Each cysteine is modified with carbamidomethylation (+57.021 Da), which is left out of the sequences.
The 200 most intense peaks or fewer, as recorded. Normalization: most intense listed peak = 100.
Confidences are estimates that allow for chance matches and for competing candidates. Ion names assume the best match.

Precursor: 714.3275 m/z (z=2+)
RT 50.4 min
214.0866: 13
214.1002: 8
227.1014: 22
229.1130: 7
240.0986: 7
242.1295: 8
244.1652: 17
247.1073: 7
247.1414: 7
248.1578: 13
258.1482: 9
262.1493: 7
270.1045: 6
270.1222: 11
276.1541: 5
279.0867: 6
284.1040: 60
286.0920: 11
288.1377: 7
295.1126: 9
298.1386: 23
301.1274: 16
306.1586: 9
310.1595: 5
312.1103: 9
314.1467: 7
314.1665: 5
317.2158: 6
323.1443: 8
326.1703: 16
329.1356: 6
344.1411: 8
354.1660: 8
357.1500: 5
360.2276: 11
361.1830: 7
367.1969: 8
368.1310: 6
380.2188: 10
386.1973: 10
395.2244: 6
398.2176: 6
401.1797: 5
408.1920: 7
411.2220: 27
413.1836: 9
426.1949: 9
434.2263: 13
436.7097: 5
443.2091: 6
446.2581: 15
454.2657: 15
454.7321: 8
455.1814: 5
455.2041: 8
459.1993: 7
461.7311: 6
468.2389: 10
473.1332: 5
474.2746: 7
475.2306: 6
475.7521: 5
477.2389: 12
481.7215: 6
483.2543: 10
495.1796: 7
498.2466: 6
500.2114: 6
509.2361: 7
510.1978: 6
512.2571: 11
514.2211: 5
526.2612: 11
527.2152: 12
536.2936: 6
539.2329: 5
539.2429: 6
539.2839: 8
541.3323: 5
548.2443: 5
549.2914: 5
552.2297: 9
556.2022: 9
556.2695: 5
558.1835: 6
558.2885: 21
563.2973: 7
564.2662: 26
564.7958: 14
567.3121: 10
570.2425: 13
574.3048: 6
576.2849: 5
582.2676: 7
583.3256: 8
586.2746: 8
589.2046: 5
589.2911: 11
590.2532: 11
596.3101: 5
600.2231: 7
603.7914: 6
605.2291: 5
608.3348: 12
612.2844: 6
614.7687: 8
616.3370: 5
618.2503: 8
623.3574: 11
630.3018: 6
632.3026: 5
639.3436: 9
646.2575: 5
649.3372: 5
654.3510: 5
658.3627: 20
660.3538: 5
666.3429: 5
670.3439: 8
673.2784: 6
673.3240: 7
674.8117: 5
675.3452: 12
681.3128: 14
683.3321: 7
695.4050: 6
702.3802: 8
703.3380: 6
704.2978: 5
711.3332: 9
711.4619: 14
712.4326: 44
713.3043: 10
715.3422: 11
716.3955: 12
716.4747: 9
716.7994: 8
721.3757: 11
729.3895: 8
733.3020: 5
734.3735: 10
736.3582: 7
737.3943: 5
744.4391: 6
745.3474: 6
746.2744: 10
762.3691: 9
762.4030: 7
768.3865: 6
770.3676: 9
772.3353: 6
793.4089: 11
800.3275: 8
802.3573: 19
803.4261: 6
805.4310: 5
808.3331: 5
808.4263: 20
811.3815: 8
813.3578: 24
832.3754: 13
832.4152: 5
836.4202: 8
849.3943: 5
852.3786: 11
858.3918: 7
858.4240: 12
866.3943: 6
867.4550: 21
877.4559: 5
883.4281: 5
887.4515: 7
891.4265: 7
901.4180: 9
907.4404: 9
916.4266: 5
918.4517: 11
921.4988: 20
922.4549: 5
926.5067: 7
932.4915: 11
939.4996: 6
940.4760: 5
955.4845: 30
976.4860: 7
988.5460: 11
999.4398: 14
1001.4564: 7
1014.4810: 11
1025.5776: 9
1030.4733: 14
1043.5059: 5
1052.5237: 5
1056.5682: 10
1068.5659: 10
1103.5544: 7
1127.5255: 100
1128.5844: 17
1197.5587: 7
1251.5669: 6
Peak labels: 248.1578 (y2), 395.2244 (y3), 558.2885 (y4), 673.3240 (y5), 802.3573 (y6), 901.4180 (y7), 1030.4733 (y8), 1127.5255 (y9), 564.2662 (y9^2), 301.1274 (b2), 527.2152 (b4), 883.4281 (y7-H2O), 612.2844 (y10-H2O^2), 284.1040 (b2-NH3), 510.1978 (b4-NH3), 326.1703 (internal-PEV), 344.1411 (internal-VED), 733.3020 (internal-PEVEDY)
Proposed sequence: WNPEVEDYFTK, confident, 99%
Formula: C67H90N14O21
Intensity explained: 18%
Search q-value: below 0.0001
Measured neutral mass: 1426.640 Da

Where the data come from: The sample under study is from Arabidopsis thaliana. Recorded for this sample: extract: IgG bead affinity purification, in-gel tryptic digest. Digestion protease: trypsin. Which instrument? maXis.